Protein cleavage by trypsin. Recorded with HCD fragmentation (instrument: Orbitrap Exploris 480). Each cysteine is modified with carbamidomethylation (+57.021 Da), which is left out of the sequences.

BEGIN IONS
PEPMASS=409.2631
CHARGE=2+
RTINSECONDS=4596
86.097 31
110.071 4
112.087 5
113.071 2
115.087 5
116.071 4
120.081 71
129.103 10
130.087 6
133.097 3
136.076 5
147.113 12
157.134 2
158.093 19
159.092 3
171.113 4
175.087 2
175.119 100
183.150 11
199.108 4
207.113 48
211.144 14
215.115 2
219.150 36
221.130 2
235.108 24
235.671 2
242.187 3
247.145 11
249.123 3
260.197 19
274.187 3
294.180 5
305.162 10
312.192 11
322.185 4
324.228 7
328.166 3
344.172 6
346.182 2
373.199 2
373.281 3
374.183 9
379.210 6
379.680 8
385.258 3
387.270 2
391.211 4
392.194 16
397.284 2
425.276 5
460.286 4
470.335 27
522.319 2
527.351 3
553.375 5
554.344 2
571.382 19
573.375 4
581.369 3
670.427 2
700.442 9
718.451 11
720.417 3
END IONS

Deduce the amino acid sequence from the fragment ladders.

With m/z 409.2631 and charge 2+, the precursor has a neutral mass of 816.512 Da.

The y-ion series, read from the C-terminus, with a start of 19.018 (water plus a proton):
y1 147.113: +128.095 = K
y2 260.197: +113.084 = L/I
y3 373.281: +113.084 = L/I
y4 470.335: +97.054 = P
y5 571.382: +101.047 = T
y6 718.451: +147.069 = F
Between the last y ion and the whole peptide (MH+): 99.07 = V

The match is VFTPILK (calculated mass 816.511 Da). The mass differences alone cannot distinguish L from I.

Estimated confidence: high, 99%
Ions assigned: {"86.097": "imm. L/I", "120.081": "imm. F", "129.103": "y(1)-18", "130.087": "y(1)-17", "147.113": "y(1)", "219.150": "a(2)", "235.671": "y(4)^2", "242.187": "y(2)-18", "247.145": "b(2)", "260.197": "y(2)", "294.180": "int. TPI-18", "312.192": "int. TPI", "324.228": "int. PIL", "373.281": "y(3)", "425.276": "int. TPIL", "470.335": "y(4)", "553.375": "y(5)-18", "571.382": "y(5)", "700.442": "y(6)-18", "718.451": "y(6)"}